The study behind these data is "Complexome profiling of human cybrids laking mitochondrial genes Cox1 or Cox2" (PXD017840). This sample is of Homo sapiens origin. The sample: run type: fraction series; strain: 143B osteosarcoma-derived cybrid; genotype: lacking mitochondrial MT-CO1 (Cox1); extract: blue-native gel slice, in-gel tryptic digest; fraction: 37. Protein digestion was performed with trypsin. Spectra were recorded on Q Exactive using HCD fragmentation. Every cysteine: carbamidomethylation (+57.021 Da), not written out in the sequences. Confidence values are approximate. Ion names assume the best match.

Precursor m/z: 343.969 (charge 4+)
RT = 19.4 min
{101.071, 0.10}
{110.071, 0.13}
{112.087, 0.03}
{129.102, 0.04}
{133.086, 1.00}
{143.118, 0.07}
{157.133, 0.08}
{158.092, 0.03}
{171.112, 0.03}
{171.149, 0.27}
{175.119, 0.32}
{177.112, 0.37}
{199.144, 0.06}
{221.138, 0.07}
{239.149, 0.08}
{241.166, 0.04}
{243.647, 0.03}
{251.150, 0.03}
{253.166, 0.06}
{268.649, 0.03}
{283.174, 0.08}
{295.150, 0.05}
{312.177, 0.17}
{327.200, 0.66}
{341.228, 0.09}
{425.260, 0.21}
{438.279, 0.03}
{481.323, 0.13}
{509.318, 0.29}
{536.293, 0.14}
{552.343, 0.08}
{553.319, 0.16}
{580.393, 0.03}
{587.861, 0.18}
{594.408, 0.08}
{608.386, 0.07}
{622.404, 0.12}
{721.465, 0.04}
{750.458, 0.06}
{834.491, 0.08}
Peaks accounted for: {"Q immonium": 101.071, "H immonium": 110.071, "R-NH3 immonium": 112.087, "y(1)-NH3": 158.092, "a(2)": 171.149, "y(1)": 175.119, "b(2)": 199.144, "y(4)-NH3++": 268.649, "y(2)-NH3": 295.150, "y(2)": 312.177, "int(AIR)": 341.228, "y(3)": 425.260, "int(AIRP)": 438.279, "y(4)-NH3": 536.293, "y(9)++": 552.343, "y(4)": 553.319, "y(10)++": 587.861, "y(7)": 834.491}
Potential peptides:
1. VVAIRPAIQIHR	high
Modifications: none | Theoretical neutral mass: 1371.8463 Da | Matched intensity: 39% | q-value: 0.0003 | Protein: Chondroitin sulfate proteoglycan 4 (CSPG4, Q6UVK1) | Protein positions: 656-667 | Measured neutral mass: 1371.847 Da | Residues the ladder does not order: I4-R5, P6-I8